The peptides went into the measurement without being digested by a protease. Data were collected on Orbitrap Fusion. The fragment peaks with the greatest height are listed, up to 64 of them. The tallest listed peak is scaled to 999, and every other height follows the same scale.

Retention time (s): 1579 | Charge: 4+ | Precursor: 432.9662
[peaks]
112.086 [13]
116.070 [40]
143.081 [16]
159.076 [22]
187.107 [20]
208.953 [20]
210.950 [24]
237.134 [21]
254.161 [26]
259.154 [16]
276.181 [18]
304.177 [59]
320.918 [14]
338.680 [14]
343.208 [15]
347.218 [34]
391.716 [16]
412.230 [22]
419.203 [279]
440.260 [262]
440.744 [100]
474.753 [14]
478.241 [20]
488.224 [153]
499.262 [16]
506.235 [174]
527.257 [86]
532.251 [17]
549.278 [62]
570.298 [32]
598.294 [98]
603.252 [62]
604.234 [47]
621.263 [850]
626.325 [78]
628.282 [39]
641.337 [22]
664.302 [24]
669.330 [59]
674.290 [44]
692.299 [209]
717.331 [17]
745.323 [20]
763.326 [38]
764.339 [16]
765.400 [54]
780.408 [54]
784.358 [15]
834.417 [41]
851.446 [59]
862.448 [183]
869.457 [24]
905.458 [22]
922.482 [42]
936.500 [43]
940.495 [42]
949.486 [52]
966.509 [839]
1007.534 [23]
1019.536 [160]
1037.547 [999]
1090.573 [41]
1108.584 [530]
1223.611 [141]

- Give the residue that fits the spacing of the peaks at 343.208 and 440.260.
  The step is 97.052; proline (P) has residue mass 97.053 and matches it.

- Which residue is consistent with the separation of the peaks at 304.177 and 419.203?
  For a gap of 115.026, the match is aspartate (D), with residue mass 115.027.

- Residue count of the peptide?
  Peptide length = 16 residues.

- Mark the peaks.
  imm. R-NH3 = 112.086 | y1 = 116.070 | internal AA = 143.081 | internal AS = 159.076 | y2 = 187.107 | internal PR = 254.161 | a2 = 276.181 | b2 = 304.177 | y3 = 343.208 | y7++ = 391.716 | internal ASPR = 412.230 | b3 = 419.203 | y4 = 440.260 | y9-H2O++ = 474.753 | a4 = 478.241 | b4-H2O = 488.224 | b4 = 506.235 | b5-H2O = 603.252 | b5-NH3 = 604.234 | b5 = 621.263 | y6 = 626.325 | a6 = 664.302 | b6-H2O = 674.290 | b6 = 692.299 | b7-H2O = 745.323 | y7-NH3 = 765.400 | y8-NH3 = 862.448 | y9-NH3 = 949.486 | y9 = 966.509 | y10-H2O = 1019.536 | y10 = 1037.547 | y11-H2O = 1090.573 | y11 = 1108.584 | y12 = 1223.611

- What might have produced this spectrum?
  RFDSDAASPRGEPRAP, probability 99%